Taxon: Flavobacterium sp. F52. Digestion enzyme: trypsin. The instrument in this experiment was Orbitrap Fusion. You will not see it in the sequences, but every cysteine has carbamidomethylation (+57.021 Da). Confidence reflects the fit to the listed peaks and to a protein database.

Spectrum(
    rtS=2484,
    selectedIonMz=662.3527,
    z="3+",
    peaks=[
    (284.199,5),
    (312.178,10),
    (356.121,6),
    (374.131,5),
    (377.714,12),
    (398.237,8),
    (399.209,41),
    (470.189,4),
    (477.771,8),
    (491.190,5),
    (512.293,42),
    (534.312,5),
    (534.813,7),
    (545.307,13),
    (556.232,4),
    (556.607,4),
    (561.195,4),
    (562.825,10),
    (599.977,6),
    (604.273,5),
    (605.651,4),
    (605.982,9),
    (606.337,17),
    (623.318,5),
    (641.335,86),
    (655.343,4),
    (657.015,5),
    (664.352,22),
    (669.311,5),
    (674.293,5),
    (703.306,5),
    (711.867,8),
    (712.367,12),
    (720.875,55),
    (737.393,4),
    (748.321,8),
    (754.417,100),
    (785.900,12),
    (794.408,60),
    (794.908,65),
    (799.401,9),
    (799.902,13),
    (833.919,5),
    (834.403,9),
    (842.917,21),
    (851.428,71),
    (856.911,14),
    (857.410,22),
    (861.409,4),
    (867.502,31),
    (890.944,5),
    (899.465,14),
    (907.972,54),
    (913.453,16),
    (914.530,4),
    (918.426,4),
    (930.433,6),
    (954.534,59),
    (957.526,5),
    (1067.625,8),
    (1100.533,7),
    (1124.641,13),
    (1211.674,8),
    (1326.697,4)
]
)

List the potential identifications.
AVLNFNDSGLSILEISHR, probability 99%

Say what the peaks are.
y2 (312.178) | y3 (399.209) | y4 (512.293) | y5 (641.335) | y6 (754.417) | y6++ (377.714) | y7 (867.502) | y8 (954.534) | y8++ (477.771) | y9 (1067.625) | y9++ (534.312) | y10 (1124.641) | y10++ (562.825) | y11 (1211.674) | y11++ (606.337) | y12 (1326.697) | y13++ (720.875) | y14++ (794.408) | y15++ (851.428) | y16++ (907.972) | y16+++ (605.651) | b3 (284.199) | b4 (398.237) | b5 (545.307) | b8 (861.409) | b9 (918.426) | y5-H2O (623.318) | y6-NH3 (737.393) | y12-NH3++ (655.343) | y13-H2O++ (711.867) | y13-NH3++ (712.367) | y14-NH3++ (785.900) | y15-NH3++ (842.917) | y16-NH3++ (899.465) | b11-H2O (1100.533) | internal-NDSG (374.131) | internal-NFND (491.190) | y16+++ isotope (605.982) | y14++ isotope (794.908)